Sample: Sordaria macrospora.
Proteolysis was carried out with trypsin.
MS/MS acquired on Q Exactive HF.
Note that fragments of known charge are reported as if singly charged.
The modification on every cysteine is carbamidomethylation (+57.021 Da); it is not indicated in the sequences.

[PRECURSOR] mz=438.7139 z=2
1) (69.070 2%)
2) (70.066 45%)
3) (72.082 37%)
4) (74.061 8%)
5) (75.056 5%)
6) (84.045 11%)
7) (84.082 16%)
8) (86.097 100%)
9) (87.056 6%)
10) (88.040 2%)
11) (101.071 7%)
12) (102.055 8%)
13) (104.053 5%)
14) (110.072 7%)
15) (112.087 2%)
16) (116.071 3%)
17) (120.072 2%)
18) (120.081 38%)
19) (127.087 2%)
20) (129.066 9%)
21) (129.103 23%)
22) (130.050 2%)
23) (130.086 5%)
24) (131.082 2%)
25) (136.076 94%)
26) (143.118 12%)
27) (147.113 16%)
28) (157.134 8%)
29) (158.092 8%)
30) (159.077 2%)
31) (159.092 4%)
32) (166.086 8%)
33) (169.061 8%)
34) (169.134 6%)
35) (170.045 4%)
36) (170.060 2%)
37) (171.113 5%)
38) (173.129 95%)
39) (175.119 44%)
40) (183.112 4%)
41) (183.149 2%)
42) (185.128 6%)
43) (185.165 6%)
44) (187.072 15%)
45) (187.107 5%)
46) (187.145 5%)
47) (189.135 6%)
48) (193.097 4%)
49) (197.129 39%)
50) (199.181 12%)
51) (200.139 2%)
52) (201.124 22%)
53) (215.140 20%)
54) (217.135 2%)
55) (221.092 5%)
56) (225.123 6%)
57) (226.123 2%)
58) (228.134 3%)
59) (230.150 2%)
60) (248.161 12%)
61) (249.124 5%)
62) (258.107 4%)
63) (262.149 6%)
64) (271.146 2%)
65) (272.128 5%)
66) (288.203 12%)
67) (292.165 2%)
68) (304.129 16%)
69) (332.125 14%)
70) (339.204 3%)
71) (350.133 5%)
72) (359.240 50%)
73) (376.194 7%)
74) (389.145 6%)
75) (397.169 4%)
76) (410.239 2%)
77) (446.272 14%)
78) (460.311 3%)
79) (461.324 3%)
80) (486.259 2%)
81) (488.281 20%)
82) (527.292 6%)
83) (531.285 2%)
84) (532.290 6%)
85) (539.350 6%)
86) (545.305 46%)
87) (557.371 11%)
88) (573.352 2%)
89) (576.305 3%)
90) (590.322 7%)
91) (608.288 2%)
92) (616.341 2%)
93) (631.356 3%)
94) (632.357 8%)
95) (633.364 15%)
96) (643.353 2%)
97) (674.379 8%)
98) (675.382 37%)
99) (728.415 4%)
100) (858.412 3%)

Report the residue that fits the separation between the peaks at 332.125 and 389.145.
Peak-to-peak difference 57.020; matches glycine (G), residue mass 57.021.

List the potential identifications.
(pyro)-QGYGEAIR
ID confidence: secure

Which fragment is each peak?
175.12 -> y1, 288.20 -> y2, 359.24 -> y3, 488.28 -> y4, 545.31 -> y5, 169.06 -> b2, 332.13 -> b3, 389.15 -> b4, 158.09 -> y1-NH3, 527.29 -> y5-H2O, 84.05 -> a1, 304.13 -> a3, 258.11 -> internal GEA, 350.13 -> internal YGE, 86.10 -> Imm-L/I, 101.07 -> Imm-Q, 102.06 -> Imm-E, 112.09 -> Imm-R-NH3, 136.08 -> Imm-Y

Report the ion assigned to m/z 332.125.
m/z 332.125 is due to b3, that is, the first 3 residues (QGY), charge 1+.

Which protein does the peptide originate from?
Small COPII coat GTPase SAR1 (SMACR_06445, A0A8S8ZFW0), residues 176 to 183.

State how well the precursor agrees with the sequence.
Calculated m/z 438.7141 implies an error of -0.6 ppm.

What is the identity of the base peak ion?
m/z 86.097 is assigned as Imm-L/I, that is, the immonium ion of leucine or isoleucine.